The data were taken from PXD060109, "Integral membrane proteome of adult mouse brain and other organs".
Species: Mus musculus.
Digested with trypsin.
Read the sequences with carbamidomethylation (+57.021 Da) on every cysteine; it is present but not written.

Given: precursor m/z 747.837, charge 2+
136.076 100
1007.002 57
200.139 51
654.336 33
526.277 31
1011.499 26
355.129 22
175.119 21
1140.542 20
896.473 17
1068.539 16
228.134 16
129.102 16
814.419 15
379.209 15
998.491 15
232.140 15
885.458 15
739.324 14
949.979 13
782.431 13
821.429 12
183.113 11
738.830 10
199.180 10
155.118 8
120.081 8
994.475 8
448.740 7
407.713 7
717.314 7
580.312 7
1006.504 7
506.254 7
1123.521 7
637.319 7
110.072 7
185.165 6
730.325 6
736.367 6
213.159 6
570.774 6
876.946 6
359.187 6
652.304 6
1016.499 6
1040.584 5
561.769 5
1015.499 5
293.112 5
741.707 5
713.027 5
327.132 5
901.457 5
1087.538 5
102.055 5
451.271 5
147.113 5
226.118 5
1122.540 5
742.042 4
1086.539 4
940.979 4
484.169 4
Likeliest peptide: (fo)-YYEDNKQFFGR [80%]
Observed mass: 1493.659 Da
Peak assignments: immonium E (102.055), immonium F (120.081), immonium Y (136.076), y1 (175.119), y2 (232.140), YE internal (293.112), a2 (327.132), b2 (355.129), y3 (379.209), y7++ (448.740), b3 (484.169), y8++ (506.254), y4 (526.277), y9-H2O++ (561.769), y9++ (570.774), y10++ (652.304), y5 (654.336), p-H2O++ (738.830), p-NH3++ (739.324), y6 (782.431), y7 (896.473), y8-NH3 (994.475), y8 (1011.499), y9-H2O (1122.540), y9-NH3 (1123.521), y9 (1140.542)